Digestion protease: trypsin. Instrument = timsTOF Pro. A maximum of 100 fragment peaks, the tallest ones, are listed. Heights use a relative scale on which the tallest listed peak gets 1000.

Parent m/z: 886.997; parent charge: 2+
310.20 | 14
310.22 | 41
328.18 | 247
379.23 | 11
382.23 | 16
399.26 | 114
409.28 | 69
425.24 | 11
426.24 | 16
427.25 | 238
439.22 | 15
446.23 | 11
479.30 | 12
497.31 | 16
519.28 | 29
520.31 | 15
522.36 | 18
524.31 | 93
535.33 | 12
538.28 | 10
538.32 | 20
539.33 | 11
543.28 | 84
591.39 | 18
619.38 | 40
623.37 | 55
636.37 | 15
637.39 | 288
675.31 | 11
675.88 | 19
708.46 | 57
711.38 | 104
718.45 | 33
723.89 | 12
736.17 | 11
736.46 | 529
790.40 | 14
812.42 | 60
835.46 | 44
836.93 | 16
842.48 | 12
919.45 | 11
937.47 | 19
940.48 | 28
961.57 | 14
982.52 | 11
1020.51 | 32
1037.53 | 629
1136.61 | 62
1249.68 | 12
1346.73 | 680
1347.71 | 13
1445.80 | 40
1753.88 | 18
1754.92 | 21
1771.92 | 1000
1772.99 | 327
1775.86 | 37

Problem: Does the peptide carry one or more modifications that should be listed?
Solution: No, none.

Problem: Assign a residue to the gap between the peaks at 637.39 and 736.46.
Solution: The interval measures 99.07 and matches valine (V), residue mass 99.07.

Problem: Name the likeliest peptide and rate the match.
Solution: VLDVPLVPGATPAPQGNK
P(correct): 0.99

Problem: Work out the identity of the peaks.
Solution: 328.18 = b3, 399.26 = a4, 409.28 = int VPLV, 425.24 = int LDVP, 427.25 = b4, 446.23 = y4, 524.31 = b5, 535.33 = int PLVPGA, 543.28 = y5, 619.38 = b6-H2O, 637.39 = b6, 708.46 = a7, 711.38 = y7, 718.45 = b7-H2O, 736.46 = b7, 812.42 = y8, 940.48 = y10, 961.57 = b10, 1020.51 = y11-NH3, 1037.53 = y11, 1136.61 = y12, 1249.68 = y13, 1346.73 = y14, 1445.80 = y15, 1772.99 = precursor
Likely also present: VKEGQTFFPLSVEYK (2+, m/z 886.47): 439.22 = y3, 790.40 = b7, 835.46 = y7, 937.47 = b8, 982.52 = y8